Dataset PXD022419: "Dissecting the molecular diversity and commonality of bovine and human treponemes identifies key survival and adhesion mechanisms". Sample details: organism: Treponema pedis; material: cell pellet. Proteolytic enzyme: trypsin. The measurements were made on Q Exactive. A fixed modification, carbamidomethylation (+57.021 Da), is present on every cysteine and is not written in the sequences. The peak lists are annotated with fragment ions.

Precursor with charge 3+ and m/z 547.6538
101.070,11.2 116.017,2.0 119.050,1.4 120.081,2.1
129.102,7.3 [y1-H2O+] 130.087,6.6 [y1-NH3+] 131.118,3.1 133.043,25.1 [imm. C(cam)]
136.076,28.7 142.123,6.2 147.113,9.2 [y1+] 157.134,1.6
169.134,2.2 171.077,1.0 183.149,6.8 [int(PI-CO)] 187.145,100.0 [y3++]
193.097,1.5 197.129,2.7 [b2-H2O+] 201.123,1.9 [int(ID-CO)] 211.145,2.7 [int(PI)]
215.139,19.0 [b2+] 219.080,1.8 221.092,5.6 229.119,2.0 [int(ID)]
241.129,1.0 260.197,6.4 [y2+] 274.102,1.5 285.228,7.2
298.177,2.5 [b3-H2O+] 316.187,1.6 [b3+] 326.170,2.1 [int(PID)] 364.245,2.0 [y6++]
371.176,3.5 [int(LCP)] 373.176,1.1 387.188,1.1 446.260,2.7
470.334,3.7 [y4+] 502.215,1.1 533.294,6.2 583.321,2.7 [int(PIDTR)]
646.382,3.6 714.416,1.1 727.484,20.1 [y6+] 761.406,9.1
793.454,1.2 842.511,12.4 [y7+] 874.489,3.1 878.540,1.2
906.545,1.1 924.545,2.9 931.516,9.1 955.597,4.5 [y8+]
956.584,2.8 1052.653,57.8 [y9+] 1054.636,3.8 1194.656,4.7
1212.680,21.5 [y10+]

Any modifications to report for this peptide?
No.

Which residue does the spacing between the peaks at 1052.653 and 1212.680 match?
Delta = 160.027; match: cysteine (C) with carbamidomethylation (residue mass 160.031).

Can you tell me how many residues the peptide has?
14 residues.

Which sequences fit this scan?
{"TITLCPIDTRPIIK": "99%"}
Likely co-fragmented peptide: YGLDISGELK, 2+, precursor 547.79. Ions: b2+ 221.092, y4+ 446.260, y5+ 533.294, y6+ 646.382, y7+ 761.406, y8+ 874.489, y9+ 931.516